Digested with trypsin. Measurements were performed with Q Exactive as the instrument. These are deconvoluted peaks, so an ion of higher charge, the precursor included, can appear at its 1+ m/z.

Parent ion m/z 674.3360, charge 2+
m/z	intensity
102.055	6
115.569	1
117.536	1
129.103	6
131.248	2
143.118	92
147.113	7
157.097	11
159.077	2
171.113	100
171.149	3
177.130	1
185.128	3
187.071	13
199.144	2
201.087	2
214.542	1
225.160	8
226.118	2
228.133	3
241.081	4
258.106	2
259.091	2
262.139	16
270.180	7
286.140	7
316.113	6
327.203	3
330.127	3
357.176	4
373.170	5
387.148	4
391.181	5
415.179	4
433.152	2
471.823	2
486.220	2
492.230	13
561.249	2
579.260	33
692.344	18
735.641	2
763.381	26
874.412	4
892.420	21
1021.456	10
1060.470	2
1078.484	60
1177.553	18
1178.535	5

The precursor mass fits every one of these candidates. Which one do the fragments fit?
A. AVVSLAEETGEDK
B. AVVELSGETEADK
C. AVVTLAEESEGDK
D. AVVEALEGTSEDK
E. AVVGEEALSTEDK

E fits best.

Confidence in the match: almost certain
Explained peaks: 147.113 -> y1 | 262.139 -> y2 | 391.181 -> y3 | 492.230 -> y4 | 579.260 -> y5 | 692.344 -> y6 | 763.381 -> y7 | 892.420 -> y8 | 1021.456 -> y9 | 1078.484 -> y10 | 1177.553 -> y11 | 171.113 -> b2 | 270.180 -> b3 | 327.203 -> b4 | 129.103 -> y1-H2O | 373.170 -> y3-H2O | 561.249 -> y5-H2O | 874.412 -> y8-H2O | 1060.470 -> y10-H2O | 143.118 -> a2 | 157.097 -> internal-VG | 159.077 -> internal-GE-CO | 171.149 -> internal-VV-CO | 185.128 -> internal-AL | 187.071 -> internal-GE | 199.144 -> internal-VV | 201.087 -> internal-EA | 241.081 -> internal-EE-H2O | 259.091 -> internal-EE | 286.140 -> internal-VGE | 316.113 -> internal-GEE | 330.127 -> internal-EEA | 387.148 -> internal-GEEA | 415.179 -> internal-VGEE | 433.152 -> internal-STED | 102.055 -> immonium E